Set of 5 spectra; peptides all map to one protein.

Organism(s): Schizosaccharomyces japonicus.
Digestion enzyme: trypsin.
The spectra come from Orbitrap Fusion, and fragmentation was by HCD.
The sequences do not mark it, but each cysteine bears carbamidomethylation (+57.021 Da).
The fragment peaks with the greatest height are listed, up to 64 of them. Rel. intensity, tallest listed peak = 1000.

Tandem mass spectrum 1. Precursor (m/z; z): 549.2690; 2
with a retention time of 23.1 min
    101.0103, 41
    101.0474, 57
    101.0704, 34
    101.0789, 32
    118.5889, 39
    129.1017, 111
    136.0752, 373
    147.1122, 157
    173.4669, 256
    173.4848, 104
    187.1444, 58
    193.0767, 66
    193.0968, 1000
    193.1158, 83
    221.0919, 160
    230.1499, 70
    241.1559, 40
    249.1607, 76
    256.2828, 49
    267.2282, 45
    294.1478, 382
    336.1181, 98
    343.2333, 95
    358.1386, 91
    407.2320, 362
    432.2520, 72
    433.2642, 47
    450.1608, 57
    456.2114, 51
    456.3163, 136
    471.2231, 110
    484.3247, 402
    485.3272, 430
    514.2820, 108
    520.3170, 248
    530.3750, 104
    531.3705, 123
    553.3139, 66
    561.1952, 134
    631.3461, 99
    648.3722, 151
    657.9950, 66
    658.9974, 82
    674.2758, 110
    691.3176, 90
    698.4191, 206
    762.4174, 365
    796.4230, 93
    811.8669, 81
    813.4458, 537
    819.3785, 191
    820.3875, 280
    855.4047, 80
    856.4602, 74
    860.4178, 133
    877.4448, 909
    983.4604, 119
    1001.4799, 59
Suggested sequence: GYDNQIIM[+15.9949]K, 99%
Marked peaks: imm. Q at 101.0704 | y1-H2O+ at 129.1017 | imm. Y at 136.0752 | y1+ at 147.1122 | a2+ at 193.0968 | b2+ at 221.0919 | y2-CH4SO+ at 230.1499 | y2+ at 294.1478 | b3+ at 336.1181 | y3-CH4SO+ at 343.2333 | y3+ at 407.2320 | b4+ at 450.1608 | y4-CH4SO+ at 456.3163 | internal-DNQI at 471.2231 | y4+ at 520.3170 | b5-NH3+ at 561.1952 | y5-NH3+ at 631.3461 | y5+ at 648.3722 | b6-NH3+ at 674.2758 | y6-CH4SO+ at 698.4191 | y6+ at 762.4174 | y7-CH4SO+ at 813.4458 | y7-NH3+ at 860.4178 | y7+ at 877.4448

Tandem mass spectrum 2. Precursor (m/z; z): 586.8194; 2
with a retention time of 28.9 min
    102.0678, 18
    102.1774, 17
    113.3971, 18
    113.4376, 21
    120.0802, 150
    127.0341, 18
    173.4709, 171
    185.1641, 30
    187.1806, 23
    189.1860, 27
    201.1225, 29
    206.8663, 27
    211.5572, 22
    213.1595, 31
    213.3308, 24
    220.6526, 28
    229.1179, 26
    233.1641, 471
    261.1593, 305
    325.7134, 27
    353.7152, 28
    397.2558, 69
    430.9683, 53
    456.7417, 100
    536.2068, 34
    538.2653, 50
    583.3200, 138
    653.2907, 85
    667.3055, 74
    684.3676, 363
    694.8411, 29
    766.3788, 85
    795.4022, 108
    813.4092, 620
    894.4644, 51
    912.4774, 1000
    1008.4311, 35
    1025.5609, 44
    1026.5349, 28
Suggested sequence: FLVETGEHIK, 99%
Marked peaks: imm. F at 120.0802 | internal-LV-CO at 185.1641 | internal-VE-CO at 201.1225 | internal-LV at 213.1595 | internal-VE at 229.1179 | a2+ at 233.1641 | b2+ at 261.1593 | y3+ at 397.2558 | y8++ at 456.7417 | y5+ at 583.3200 | y6+ at 684.3676 | y7-H2O+ at 795.4022 | y7+ at 813.4092 | y8-H2O+ at 894.4644 | y8+ at 912.4774 | y9+ at 1025.5609

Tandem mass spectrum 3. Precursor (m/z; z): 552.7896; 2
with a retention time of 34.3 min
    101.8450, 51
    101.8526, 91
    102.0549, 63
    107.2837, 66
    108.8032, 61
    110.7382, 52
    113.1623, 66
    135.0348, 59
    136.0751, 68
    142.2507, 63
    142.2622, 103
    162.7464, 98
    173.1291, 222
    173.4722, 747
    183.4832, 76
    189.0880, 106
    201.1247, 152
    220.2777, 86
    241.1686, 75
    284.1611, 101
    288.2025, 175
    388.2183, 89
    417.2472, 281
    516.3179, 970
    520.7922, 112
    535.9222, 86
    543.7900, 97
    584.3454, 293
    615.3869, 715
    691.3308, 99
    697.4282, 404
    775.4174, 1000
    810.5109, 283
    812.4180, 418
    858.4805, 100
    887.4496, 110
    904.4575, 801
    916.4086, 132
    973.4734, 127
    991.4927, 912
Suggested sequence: LSECVVELR, 99%
Marked peaks: imm. E at 102.0549 | a2+ at 173.1291 | b2+ at 201.1247 | y2+ at 288.2025 | y3+ at 417.2472 | y4+ at 516.3179 | precursor-H2O++ at 543.7900 | y5+ at 615.3869 | y6+ at 775.4174 | y7+ at 904.4575 | y8-H2O+ at 973.4734 | y8+ at 991.4927

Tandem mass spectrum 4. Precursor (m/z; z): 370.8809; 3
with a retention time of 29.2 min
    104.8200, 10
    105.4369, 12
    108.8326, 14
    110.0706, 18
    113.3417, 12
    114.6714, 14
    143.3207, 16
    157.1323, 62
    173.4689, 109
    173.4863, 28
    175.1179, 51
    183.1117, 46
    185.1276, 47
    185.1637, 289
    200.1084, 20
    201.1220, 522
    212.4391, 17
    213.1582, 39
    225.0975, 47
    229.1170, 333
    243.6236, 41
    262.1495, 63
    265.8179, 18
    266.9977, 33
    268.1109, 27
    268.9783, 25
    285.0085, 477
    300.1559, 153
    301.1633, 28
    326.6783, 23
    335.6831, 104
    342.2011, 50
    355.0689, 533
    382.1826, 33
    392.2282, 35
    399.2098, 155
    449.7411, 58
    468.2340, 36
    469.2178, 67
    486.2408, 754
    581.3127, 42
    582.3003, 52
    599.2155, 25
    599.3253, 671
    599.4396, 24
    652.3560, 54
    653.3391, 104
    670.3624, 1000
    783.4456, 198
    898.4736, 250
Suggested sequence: VIDLALSHSR, 99%
Marked peaks: imm. H at 110.0706 | internal-LA-CO at 157.1323 | y1+ at 175.1179 | internal-LS-H2O at 183.1117 | internal-LA at 185.1276 | a2+ at 185.1637 | y3++ at 200.1084 | internal-LS at 201.1220 | b2+ at 213.1582 | internal-SH at 225.0975 | internal-ID at 229.1170 | y4++ at 243.6236 | y2+ at 262.1495 | internal-DLA at 300.1559 | y6-H2O++ at 326.6783 | y6++ at 335.6831 | internal-IDL at 342.2011 | y3-NH3+ at 382.1826 | y7++ at 392.2282 | y3+ at 399.2098 | y8++ at 449.7411 | y4-H2O+ at 468.2340 | y4-NH3+ at 469.2178 | y4+ at 486.2408 | y5-H2O+ at 581.3127 | y5-NH3+ at 582.3003 | y5+ at 599.3253 | y6-H2O+ at 652.3560 | y6-NH3+ at 653.3391 | y6+ at 670.3624 | y7+ at 783.4456 | y8+ at 898.4736

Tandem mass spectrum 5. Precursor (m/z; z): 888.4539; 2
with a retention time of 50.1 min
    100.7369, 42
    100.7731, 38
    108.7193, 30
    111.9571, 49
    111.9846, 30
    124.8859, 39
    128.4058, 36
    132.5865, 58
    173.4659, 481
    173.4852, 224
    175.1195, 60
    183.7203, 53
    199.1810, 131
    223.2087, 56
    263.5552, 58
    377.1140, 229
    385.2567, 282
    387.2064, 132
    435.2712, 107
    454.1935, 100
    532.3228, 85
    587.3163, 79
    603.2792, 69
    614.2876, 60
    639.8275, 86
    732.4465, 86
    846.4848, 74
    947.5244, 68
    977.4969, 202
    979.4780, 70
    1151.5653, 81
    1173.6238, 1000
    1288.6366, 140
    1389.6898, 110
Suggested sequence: IICTDPETNSLFPLR, 99%
Marked peaks: y1+ at 175.1195 | a2+ at 199.1810 | internal-CTD at 377.1140 | y3+ at 385.2567 | b3+ at 387.2064 | y4+ at 532.3228 | y10++ at 587.3163 | b5+ at 603.2792 | y6+ at 732.4465 | y7+ at 846.4848 | y8+ at 947.5244 | y10+ at 1173.6238 | y11+ at 1288.6366 | y12+ at 1389.6898

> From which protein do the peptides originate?
Acetyl-CoA/biotin carboxylase (cut6, B6K3W9).